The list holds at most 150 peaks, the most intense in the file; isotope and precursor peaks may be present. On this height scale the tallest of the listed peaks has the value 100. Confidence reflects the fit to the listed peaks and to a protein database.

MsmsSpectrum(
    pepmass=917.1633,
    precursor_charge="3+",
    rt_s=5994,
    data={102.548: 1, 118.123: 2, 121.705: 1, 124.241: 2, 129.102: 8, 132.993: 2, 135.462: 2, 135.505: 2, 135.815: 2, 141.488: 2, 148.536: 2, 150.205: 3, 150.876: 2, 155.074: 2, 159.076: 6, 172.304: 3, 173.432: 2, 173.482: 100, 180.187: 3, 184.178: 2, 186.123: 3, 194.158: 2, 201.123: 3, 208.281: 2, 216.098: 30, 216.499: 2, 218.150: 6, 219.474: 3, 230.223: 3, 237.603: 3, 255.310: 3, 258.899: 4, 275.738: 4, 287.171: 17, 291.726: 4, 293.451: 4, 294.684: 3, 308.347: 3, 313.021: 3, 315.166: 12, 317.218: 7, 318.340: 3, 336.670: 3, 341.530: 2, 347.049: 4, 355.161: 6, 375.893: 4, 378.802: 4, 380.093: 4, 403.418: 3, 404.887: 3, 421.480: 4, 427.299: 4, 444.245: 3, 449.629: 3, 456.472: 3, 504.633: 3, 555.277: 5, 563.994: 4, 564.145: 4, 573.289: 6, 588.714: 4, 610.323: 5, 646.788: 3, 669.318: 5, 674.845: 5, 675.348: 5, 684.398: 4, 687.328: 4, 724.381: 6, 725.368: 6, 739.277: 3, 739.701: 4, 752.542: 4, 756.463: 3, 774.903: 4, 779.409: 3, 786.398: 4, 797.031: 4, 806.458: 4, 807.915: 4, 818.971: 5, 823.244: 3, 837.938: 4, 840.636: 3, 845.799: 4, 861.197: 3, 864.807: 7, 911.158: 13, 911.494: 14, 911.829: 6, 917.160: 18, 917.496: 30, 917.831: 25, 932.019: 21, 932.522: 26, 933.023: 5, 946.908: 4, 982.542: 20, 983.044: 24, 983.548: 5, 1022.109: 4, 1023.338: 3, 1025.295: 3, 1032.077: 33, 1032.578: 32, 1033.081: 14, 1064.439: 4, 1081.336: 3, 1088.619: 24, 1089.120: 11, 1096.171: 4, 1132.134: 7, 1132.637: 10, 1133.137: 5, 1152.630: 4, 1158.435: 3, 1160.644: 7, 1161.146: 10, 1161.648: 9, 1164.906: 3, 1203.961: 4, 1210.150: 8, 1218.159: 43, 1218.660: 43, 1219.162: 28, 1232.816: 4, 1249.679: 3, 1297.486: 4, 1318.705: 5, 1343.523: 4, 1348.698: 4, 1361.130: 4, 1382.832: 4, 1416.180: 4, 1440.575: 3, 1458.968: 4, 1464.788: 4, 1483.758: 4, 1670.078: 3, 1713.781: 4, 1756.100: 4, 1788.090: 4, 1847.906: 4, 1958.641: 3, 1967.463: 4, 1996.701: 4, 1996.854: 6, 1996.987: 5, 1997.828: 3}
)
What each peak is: y1-18 = 129.102; b2 = 159.076; y2-17 = 201.123; b3 = 216.098; y2 = 218.150; a4 = 287.171; b4 = 315.166; y3 = 317.218; b8-18 = 669.318; b8 = 687.328; b9 = 786.398; y16^2 = 818.971; parent-18^3 = 911.158; parent-18^3 M+1 = 911.494; parent-18^3 M+2 = 911.829; parent^3 = 917.160; parent^3 M+1 = 917.496; parent^3 M+2 = 917.831; y18^2 = 932.019; y18^2 M+1 = 932.522; y18^2 M+2 = 933.023; y19^2 = 982.542; y19^2 M+1 = 983.044; y19^2 M+2 = 983.548; y20^2 = 1032.077; y20^2 M+1 = 1032.578; y20^2 M+2 = 1033.081; y21^2 = 1088.619; y21^2 M+1 = 1089.120; y22^2 = 1132.134; y22^2 M+1 = 1132.637; y22^2 M+2 = 1133.137; y23^2 = 1160.644; y23^2 M+1 = 1161.146; y23^2 M+2 = 1161.648; y24^2 = 1218.159; y24^2 M+1 = 1218.660; y24^2 M+2 = 1219.162; b19-17 = 1847.906
Proposed sequence: TGGVN[Deamidated]GSIVTPEALARPENAGLEVVVAK (0.90)
Share of listed intensity explained: 55%
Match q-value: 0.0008
Protein: Plant heme peroxidase family profile domain-containing protein (CHLRE_05g233900v5, A8JG56)
Protein's organism: Chlamydomonas reinhardtii
Neutral mass: 2748.468 Da

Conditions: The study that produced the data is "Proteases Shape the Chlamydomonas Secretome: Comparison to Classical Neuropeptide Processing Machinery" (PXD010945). The analysed material came from Chlamydomonas reinhardtii. Conditions of this sample: material: soluble secretome of mating gametes; extract: SDS-PAGE gel slice, tryptic digest. For digestion, trypsin was used. Instrument = Orbitrap Fusion; fragmentation = HCD.